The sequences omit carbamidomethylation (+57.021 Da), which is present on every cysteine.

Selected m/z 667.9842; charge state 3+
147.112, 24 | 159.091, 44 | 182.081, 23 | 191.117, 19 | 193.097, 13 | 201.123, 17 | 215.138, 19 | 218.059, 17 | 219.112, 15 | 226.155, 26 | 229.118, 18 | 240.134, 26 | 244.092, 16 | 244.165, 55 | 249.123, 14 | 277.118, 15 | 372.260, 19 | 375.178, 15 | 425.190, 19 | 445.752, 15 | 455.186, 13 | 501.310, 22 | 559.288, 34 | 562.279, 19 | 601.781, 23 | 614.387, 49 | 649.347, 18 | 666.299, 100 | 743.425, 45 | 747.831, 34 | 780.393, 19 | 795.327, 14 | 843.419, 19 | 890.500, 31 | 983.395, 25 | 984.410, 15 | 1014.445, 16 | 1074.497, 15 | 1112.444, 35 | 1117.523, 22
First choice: WMHGLENDEFEIEKPK (prob. 0.99)
Formula: C90H132N22O28S | Monoisotopic mass: 2000.9302 Da | Precursor error: +0.3 ppm | Explained intensity: 40% | Source protein: Chromodomain-helicase-DNA-binding protein 6 (CHD6, Q8TD26) | Position in protein: 1946-1961 | Residues whose order the peaks leave open: W1-M2, G4-D8, I12-E13
Labelled peaks: y1 at 147.112; y2 at 244.165; y3 at 372.260; y5 at 614.387; y6 at 743.425; y7 at 890.500; y7++ at 445.752; y14+++ at 562.279; b3 at 455.186; b8 at 983.395; b9 at 1112.444; y2-H2O at 226.155; imm(W) at 159.091

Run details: The biological source of the sample is Homo sapiens. Conditions of this sample: strain: K562; treatment: none (nuclear proteome); extract: nuclear extract, FASP digest; method: label-free, SAX fractionation; fraction: SAX pH 3. Enzyme: trypsin. The data were collected using HCD fragmentation.